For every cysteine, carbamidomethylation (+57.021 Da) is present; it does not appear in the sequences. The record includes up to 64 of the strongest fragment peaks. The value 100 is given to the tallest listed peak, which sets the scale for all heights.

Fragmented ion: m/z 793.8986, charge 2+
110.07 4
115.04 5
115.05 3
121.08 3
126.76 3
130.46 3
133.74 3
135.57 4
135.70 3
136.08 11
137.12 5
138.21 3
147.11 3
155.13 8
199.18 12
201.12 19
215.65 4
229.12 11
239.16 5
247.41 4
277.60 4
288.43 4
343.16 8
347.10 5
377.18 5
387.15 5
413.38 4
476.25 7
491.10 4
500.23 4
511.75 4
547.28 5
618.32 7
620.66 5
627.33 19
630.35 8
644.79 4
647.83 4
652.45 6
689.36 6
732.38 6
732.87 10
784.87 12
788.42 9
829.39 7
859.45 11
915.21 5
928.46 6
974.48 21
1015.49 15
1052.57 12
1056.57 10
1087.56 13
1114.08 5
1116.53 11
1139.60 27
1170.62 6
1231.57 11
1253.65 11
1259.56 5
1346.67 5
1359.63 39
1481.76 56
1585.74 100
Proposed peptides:
* SPSDLLDASAVSATSR[+10.0083] [medium]
Neutral mass: 1585.783 Da
Matched peaks:
110.07 4 ?
115.04 5 ?
115.05 3 ?
121.08 3 ?
126.76 3 ?
130.46 3 ?
133.74 3 ?
135.57 4 ?
135.70 3 ?
136.08 11 ?
137.12 5 ?
138.21 3 ?
147.11 3 ?
155.13 8 ?
199.18 12 ?
201.12 19 ?
215.65 4 ?
229.12 11 ?
239.16 5 ?
247.41 4 ?
277.60 4 ?
288.43 4 ?
343.16 8 ?
347.10 5 ?
377.18 5 ?
387.15 5 b4+
413.38 4 ?
476.25 7 ?
491.10 4 ?
500.23 4 b5+
511.75 4 ?
547.28 5 ?
618.32 7 ?
620.66 5 ?
627.33 19 ?
630.35 8 y6+
644.79 4 ?
647.83 4 ?
652.45 6 ?
689.36 6 ?
732.38 6 ?
732.87 10 ?
784.87 12 ?
788.42 9 y8+
829.39 7 ?
859.45 11 y9+
915.21 5 ?
928.46 6 ?
974.48 21 y10+
1015.49 15 ?
1052.57 12 ?
1056.57 10 ?
1087.56 13 y11+
1114.08 5 ?
1116.53 11 ?
1139.60 27 ?
1170.62 6 ?
1231.57 11 ?
1253.65 11 ?
1259.56 5 ?
1346.67 5 ?
1359.63 39 ?
1481.76 56 y15-H2O+
1585.74 100 ?

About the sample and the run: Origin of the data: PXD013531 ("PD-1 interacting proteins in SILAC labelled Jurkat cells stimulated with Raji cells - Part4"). The sample was taken from Homo sapiens. Conditions of this sample: strain: Jurkat T cells with heavy-labelled Raji B cells; material: PD-1-OST affinity-purified complexes from cell lysate; extract: Strep-Tactin affinity purification. Proteolysis: trypsin. Instrument = Orbitrap Fusion Lumos. The peak lists were processed by MaxQuant, which moves fragments of known charge to their 1+ m/z.